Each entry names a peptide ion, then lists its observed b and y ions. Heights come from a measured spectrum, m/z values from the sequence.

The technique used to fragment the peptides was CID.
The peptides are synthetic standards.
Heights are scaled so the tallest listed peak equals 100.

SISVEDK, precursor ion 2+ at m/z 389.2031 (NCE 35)
147.113 1 y1
201.123 27 b2
262.140 2 y2
288.155 2 b3
289.145 1 y5^2
345.687 1 y6^2
490.251 3 y4
516.266 1 b5
577.283 100 y5
631.293 1 b6
690.367 1 y6

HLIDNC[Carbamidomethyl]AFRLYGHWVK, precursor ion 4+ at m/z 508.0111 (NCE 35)
147.113 1 y1
182.621 1 b3^2
190.445 1 y4^3
209.452 1 y5^3
240.134 1 b4^2
246.181 2 y2
251.150 17 b2
263.806 1 y6^3
285.163 5 y4^2
297.156 9 b5^2
301.501 1 y7^3
313.674 2 y5^2
353.535 1 y8^3
364.234 9 b3
376.519 1 b9^3
377.171 12 b6^2
395.206 6 y6^2
402.557 4 y9^3
412.690 2 b7^2
414.213 1 b10^3
426.237 7 y10^3
432.261 11 y3
479.261 32 b4
479.580 32 y11^3
486.224 6 b8^2
487.575 2 b12^3
529.798 9 y8^2
555.937 8 y13^3
564.274 6 b9^2
569.319 5 y4
593.304 31 b5
593.631 31 y14^3
595.288 12 b14^3
603.333 84 y9^2
620.816 15 b10^2
626.341 13 y5
628.310 14 b15^3
631.326 13 y15^3
638.851 100 y10^2
702.348 9 b11^2
718.866 19 y11^2
730.859 9 b12^2
753.335 5 b6
775.888 3 y12^2
789.404 3 y6
799.388 6 b13^2
833.401 15 y13^2
902.488 1 y7
971.440 1 b8
1240.625 1 b10

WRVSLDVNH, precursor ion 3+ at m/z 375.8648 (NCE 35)
135.563 1 y2^2
185.098 1 y3^2
343.188 9 b2
369.188 3 y3
428.737 3 b7^2
442.256 7 b3
484.215 100 y4
529.288 25 b4
597.299 10 y5
642.372 14 b5
684.331 2 y6
757.399 4 b6
783.400 1 y7
856.468 1 b7

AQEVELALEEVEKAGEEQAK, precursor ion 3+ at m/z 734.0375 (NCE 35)
218.150 1 y2
329.146 5 b3
331.161 1 y6^2
346.208 1 y3
428.214 3 b4
430.727 2 y8^2
475.251 2 y4
495.249 1 y9^2
544.783 1 y10^2
557.257 2 b5
604.294 1 y5
609.304 3 y11^2
661.315 6 y6
670.341 6 b6
673.825 5 y12^2
734.880 1 b13^2
741.378 1 b7
765.886 13 y14^2
822.428 11 y15^2
854.462 2 b8
860.447 1 y8
886.949 29 y16^2
927.952 1 b17^2
936.483 34 y17^2
983.504 1 b9
989.490 1 y9
991.981 7 b18^2
1001.005 100 y18^2
1065.034 1 y19^2
1088.558 1 y10
1112.547 1 b10
1211.615 1 b11
1217.601 1 y11
1340.658 1 b12